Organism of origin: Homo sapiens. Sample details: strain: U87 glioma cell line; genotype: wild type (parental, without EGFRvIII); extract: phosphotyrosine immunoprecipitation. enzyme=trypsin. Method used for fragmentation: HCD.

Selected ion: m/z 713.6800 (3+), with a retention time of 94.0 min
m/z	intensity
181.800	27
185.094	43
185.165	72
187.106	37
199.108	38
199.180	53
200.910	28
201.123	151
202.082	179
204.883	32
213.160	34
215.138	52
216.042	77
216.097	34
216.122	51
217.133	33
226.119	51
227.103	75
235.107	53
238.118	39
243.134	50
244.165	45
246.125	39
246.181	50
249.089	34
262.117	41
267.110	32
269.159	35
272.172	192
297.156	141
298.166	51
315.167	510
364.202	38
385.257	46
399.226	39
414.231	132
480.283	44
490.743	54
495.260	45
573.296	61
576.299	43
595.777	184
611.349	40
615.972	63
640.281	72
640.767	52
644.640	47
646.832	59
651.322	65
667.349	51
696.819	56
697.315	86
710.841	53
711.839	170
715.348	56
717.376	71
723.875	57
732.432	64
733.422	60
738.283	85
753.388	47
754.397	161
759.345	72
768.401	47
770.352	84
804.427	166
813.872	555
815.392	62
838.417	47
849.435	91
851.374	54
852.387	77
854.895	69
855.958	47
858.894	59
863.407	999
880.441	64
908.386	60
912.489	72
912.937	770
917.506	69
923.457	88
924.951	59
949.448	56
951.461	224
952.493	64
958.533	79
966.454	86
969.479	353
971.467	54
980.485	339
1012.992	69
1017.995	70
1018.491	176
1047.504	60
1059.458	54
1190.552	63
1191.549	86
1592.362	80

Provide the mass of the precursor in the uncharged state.
(m/z − 1.00728) × 3 = 2138.018 Da.

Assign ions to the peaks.
185.165 -> int LV-CO | 187.106 -> int VS | 201.123 -> int SL | 202.082 -> b2 | 213.160 -> int LV | 235.107 -> int SF | 272.172 -> y2 | 297.156 -> b3-H2O | 315.167 -> b3 | 414.231 -> b4 | 640.281 -> y9++ | 696.819 -> y10++ | 697.315 -> y10++ 13C | 754.397 -> y5 | 770.352 -> y11++ | 813.872 -> y12++ | 852.387 -> y6-NH3 | 854.895 -> y13-NH3++ | 863.407 -> y13++ | 912.937 -> y14++ | 969.479 -> y15++ | 1012.992 -> y16++

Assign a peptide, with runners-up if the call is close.
NSLVVSFLSYC(cam)DYYRPR - highly likely, 90%

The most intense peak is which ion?
m/z 863.407 is y13++: the last 13 residues (VSFLSYCDYYRPR), charge 2+.

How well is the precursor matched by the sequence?
The m/z should be 713.6824 in theory, so the error is -3.4 ppm.

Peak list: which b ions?
b2, b3 and b4.